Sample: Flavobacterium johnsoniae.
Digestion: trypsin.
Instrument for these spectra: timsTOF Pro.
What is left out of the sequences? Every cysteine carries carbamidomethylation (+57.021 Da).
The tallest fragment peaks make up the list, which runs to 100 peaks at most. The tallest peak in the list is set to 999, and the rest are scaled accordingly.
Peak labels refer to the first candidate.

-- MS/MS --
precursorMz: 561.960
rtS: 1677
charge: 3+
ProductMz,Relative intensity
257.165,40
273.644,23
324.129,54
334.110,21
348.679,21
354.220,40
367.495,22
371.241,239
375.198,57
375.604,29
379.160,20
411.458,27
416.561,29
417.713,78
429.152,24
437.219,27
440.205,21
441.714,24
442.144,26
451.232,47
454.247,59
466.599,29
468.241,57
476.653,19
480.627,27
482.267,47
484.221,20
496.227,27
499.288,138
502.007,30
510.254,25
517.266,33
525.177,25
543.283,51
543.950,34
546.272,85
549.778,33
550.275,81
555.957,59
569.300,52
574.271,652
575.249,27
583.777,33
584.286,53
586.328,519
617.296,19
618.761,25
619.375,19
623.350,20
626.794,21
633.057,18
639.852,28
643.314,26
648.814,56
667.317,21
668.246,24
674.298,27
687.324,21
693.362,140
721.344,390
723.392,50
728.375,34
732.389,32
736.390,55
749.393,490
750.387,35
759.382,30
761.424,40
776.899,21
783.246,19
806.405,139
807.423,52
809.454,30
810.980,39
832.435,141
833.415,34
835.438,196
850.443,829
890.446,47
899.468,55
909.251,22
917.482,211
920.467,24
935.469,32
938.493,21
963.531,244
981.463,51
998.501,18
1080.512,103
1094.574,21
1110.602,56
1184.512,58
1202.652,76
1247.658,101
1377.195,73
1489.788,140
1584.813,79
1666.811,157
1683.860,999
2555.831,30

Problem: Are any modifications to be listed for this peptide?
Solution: No.

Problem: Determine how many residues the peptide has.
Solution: The peptide has 14 residues.

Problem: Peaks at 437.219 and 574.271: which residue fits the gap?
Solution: Delta = 137.052; match: histidine (H) (residue mass 137.059).

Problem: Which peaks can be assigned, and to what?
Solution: 257.165 is y2-NH3, 324.129 is b3, 354.220 is y3-NH3, 371.241 is y3, 375.198 is y6++, 379.160 is int YSQ, 417.713 is b7++, 437.219 is b4, 468.241 is b8++, 482.267 is y8++, 549.778 is b9++, 555.957 is precursor-H2O+++, 569.300 is y5-NH3, 574.271 is b5, 584.286 is b10-H2O++, 586.328 is y5, 648.814 is b11-NH3++, 721.344 is b6, 736.390 is y12-H2O++, 749.393 is y6, 832.435 is y7-H2O, 833.415 is y7-NH3, 850.443 is y7, 935.469 is b8, 963.531 is y8, 1080.512 is b9-H2O, 1110.602 is y9, 1247.658 is y10, 1489.788 is y12, 1683.860 is precursor

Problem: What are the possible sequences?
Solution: GHEIHFITYSQPVR (confidence 99%)

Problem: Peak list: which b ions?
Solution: b3, b4, b5, b6, b7, b8 and b9.

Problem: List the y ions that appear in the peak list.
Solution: y3, y5, y6, y7, y8, y9, y10 and y12.

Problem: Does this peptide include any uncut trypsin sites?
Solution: No missed cleavages.